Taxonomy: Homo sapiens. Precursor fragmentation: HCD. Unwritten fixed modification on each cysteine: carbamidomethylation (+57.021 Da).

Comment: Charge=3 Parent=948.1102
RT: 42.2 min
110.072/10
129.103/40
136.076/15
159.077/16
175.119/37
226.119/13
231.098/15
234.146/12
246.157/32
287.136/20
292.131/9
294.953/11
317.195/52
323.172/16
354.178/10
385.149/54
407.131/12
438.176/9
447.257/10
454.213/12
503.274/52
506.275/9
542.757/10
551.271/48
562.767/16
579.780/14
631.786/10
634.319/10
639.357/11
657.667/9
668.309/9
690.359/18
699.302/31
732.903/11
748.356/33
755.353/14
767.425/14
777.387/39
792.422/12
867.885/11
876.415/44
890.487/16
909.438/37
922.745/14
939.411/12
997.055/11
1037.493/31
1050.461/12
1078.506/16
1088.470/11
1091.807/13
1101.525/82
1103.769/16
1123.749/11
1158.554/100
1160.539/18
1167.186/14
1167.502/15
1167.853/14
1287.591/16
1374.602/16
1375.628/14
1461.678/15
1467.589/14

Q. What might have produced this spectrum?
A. GIPPQMMGGPLQSSSSEGPQQNMWAAR
Est. probability: 0.99

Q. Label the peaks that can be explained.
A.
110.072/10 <none>
129.103/40 <none>
136.076/15 <none>
159.077/16 <none>
175.119/37 <y(1)>
226.119/13 <PQ internal>
231.098/15 <none>
234.146/12 <none>
246.157/32 <y(2)>
287.136/20 <none>
292.131/9 <none>
294.953/11 <none>
317.195/52 <y(3)>
323.172/16 <PPQ internal>
354.178/10 <PQQ internal>
385.149/54 <none>
407.131/12 <none>
438.176/9 <none>
447.257/10 <none>
454.213/12 <PPQM internal>
503.274/52 <y(4)>
506.275/9 <none>
542.757/10 <y(9)-NH3 2+>
551.271/48 <y(9) 2+>
562.767/16 <none>
579.780/14 <y(10) 2+>
631.786/10 <none>
634.319/10 <y(5)>
639.357/11 <none>
657.667/9 <none>
668.309/9 <none>
690.359/18 <none>
699.302/31 <none>
732.903/11 <none>
748.356/33 <y(6)>
755.353/14 <b(7)>
767.425/14 <none>
777.387/39 <none>
792.422/12 <none>
867.885/11 <none>
876.415/44 <y(7)>
890.487/16 <none>
909.438/37 <none>
922.745/14 <none>
939.411/12 <none>
997.055/11 <none>
1037.493/31 <none>
1050.461/12 <none>
1078.506/16 <none>
1088.470/11 <none>
1091.807/13 <none>
1101.525/82 <y(9)>
1103.769/16 <none>
1123.749/11 <none>
1158.554/100 <y(10)>
1160.539/18 <none>
1167.186/14 <none>
1167.502/15 <none>
1167.853/14 <none>
1287.591/16 <y(11)>
1374.602/16 <none>
1375.628/14 <none>
1461.678/15 <y(13)>
1467.589/14 <none>

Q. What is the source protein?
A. AT-rich interactive domain-containing protein 1B (ARID1B, Q8NFD5), residues 1512 to 1538.

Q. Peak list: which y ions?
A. y1, y2, y3, y4, y5, y6, y7, y9, y10, y11 and y13.